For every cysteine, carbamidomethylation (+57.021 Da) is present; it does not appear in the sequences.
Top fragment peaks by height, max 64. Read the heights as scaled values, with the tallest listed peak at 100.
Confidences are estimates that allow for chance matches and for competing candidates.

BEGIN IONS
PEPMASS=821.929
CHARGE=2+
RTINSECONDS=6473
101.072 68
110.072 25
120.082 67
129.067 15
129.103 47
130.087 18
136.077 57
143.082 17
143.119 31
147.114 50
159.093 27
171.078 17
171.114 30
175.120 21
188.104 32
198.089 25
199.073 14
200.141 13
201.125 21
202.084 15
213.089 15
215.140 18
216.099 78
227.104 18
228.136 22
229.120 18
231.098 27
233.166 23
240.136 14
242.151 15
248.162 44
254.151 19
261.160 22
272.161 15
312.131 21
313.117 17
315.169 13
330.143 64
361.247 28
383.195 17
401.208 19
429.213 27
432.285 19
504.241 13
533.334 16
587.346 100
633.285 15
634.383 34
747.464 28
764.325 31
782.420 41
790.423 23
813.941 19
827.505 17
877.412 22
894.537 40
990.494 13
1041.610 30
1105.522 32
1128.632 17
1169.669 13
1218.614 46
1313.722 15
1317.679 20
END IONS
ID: NTNGSQFFITTALTK, probability 99%
Modified residues: none; Elemental formula: C73H115N19O24; Theoretical neutral mass: 1641.8362 Da; Share of listed intensity explained: 43%; Cleavages seen: 12 of 14; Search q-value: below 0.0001; Organism: Candida albicans
Marked peaks:
| m/z | ion |
|---|---|
| 216.099 | b2 |
| 101.072 | imm. Q |
| 120.082 | imm. F |
| 330.143 | b3 |
| 147.114 | y1 |
| 129.103 | y1-H2O |
| 248.162 | y2 |
| 894.537 | y8 |
| 634.383 | y6 |
| 188.104 | a2 |
| 1041.610 | y9 |
| 361.247 | y3 |
| 747.464 | y7 |
| 198.089 | b2-H2O |
| 312.131 | b3-H2O |
| 432.285 | y4 |
| 130.087 | y1-NH3 |
| 313.117 | b3-NH3 |
| 533.334 | y5 |
| 1313.722 | y12 |
| 199.073 | b2-NH3 |
| 1169.669 | y10 |

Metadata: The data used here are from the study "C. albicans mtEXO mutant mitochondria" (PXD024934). The specimen is from Candida albicans. The digestion used trypsin. The spectra come from LTQ Orbitrap Elite, and fragmentation was by HCD.